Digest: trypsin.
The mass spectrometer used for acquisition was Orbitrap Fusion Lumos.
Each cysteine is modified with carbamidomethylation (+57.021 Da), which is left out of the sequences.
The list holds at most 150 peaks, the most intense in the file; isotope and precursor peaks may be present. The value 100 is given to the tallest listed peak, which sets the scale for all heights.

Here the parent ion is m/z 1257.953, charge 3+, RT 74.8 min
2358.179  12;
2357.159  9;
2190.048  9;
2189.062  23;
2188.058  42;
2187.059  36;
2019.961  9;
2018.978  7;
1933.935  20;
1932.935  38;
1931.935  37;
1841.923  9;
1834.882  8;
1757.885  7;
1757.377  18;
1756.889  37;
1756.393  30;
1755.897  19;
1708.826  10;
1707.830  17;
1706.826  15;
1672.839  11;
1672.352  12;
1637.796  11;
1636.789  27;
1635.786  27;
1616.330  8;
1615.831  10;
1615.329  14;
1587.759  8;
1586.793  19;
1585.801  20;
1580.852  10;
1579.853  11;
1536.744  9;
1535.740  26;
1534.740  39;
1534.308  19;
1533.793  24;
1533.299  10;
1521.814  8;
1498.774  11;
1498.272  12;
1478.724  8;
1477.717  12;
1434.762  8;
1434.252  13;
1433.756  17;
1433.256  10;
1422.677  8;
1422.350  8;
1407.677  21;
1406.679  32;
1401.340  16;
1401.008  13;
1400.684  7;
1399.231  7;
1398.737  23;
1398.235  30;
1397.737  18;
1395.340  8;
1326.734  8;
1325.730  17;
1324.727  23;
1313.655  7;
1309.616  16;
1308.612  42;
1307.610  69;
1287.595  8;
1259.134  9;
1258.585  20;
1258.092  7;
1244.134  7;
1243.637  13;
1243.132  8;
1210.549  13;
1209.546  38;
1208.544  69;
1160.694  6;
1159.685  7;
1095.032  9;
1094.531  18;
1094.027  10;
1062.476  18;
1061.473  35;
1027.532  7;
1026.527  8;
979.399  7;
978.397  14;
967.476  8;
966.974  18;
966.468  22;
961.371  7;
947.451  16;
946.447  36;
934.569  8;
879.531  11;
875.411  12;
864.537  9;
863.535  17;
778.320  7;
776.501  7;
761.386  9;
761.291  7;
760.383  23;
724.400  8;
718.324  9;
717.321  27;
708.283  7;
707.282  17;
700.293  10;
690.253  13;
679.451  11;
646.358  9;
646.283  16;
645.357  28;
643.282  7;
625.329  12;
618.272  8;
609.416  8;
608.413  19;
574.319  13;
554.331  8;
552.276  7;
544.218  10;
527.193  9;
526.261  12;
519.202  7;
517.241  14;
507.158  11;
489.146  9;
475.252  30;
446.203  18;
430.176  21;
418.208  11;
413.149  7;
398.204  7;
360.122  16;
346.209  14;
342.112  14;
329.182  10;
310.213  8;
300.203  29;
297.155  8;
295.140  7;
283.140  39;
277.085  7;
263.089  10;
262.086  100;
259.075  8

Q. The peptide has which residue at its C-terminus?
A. K, that is, lysine.

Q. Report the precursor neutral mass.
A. Neutral mass: 3770.837 Da; formula: (m/z − 1.00728) × 3.

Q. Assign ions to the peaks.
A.
- y3, 346.209
- y4, 475.252
- y5, 574.319
- y6, 645.357
- y7, 760.383
- y8, 875.411
- y9, 946.447
- y10, 1061.473
- y11, 1208.544
- y12, 1307.610
- y13, 1406.679
- y14, 1477.717
- y15, 1534.740
- y16, 1635.786
- y17, 1706.826
- y19, 1834.882
- y20, 1931.935
- y20(2+), 966.468
- y21, 2018.978
- y23, 2187.059
- y23(2+), 1094.027
- y25, 2357.159
- y26(2+), 1243.132
- y29(2+), 1397.737
- y30(2+), 1433.256
- y32(2+), 1533.299
- y36(2+), 1755.897
- b2, 262.086
- b4, 430.176
- b5, 544.218
- b6, 707.282
- b7, 778.320
- b9, 978.397
- b12, 1287.595
- b15, 1585.801
- y3-17, 329.182
- b3-64, 295.140
- b3-17, 342.112
- b4-17, 413.149
- b5-17, 527.193
- b6-64, 643.282
- b6-17, 690.253
- b7-17, 761.291
- b9-17, 961.371
- b15-64, 1521.814
- int(PAN), 283.140
- int(PGAA), 297.155
- int(PLV), 310.213
- int(PGAAT), 398.204
- int(PANY), 446.203
- int(PANYA), 517.241
- int(PLVKGL), 608.413
- int(PANYAE), 646.283
- b2 iso1, 263.089
- int(PLVKGL) iso1, 609.416
- y6 iso1, 646.358
- b6 iso1, 708.283
- y7 iso1, 761.386
- y9 iso1, 947.451
- y20(2+) iso1, 966.974
- y20(2+) iso2, 967.476
- b9 iso1, 979.399
- y10 iso1, 1062.476
- y23(2+) iso1, 1094.531
- y23(2+) iso2, 1095.032
- y11 iso1, 1209.546
- y11 iso2, 1210.549
- y26(2+) iso1, 1243.637
- y26(2+) iso2, 1244.134
- y12 iso1, 1308.612
- y12 iso2, 1309.616
- y29(2+) iso1, 1398.235
- y29(2+) iso2, 1398.737
- y29(2+) iso3, 1399.231
- y13 iso1, 1407.677
- y30(2+) iso1, 1433.756
- y30(2+) iso2, 1434.252
- y30(2+) iso3, 1434.762
- y14 iso1, 1478.724
- y32(2+) iso1, 1533.793
- y15 iso1, 1535.740
- y15 iso2, 1536.744
- b15 iso1, 1586.793
- y16 iso1, 1636.789
- y16 iso2, 1637.796
- y17 iso1, 1707.830
- y17 iso2, 1708.826
- y36(2+) iso1, 1756.393
- y36(2+) iso2, 1756.889
- y36(2+) iso3, 1757.377
- y20 iso1, 1932.935
- y20 iso2, 1933.935
- y23 iso1, 2188.058
- y23 iso2, 2189.062
- y23 iso3, 2190.048
- y25 iso1, 2358.179

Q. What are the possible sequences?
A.
  NM[Oxidation]PANYAEAPLVKGLPASPGAATGAVVFDADDAVEQAK: firm, 99%

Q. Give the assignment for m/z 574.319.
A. You are looking at y5 at m/z 574.319, which corresponds to the last 5 residues (VEQAK), charge 1+.

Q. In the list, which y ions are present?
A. y3, y4, y5, y6, y7, y8, y9, y10, y11, y12, y13, y14, y15, y16, y17, y19, y20, y21, y23, y25, y26, y29, y30, y32 and y36.

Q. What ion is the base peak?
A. Assignment for m/z 262.086: b2, i.e. the first 2 residues (NM), charge 1+.

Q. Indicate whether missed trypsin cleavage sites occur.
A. Yes, 1; the enzyme did not cut after K13.